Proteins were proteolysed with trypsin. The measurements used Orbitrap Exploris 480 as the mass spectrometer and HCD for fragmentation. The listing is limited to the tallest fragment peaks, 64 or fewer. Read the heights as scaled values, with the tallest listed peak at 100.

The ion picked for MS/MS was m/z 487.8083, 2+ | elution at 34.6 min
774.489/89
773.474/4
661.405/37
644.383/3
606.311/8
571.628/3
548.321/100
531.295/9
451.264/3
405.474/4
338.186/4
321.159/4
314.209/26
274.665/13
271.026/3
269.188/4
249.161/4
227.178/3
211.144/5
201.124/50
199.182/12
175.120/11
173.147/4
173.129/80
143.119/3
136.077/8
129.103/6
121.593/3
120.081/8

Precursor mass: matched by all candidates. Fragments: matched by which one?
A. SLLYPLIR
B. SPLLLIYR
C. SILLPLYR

Best fit: C

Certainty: almost certain, 99%
Matched peaks:
  175.120 y1
  338.186 y2
  451.264 y3
  548.321 y4
  274.665 y4(2+)
  661.405 y5
  774.489 y6
  201.124 b2
  314.209 b3
  321.159 y2-NH3
  531.295 y4-NH3
  644.383 y5-NH3
  173.129 a2
  199.182 IL-CO internal
  211.144 LP internal
  227.178 IL internal
  136.077 immonium Y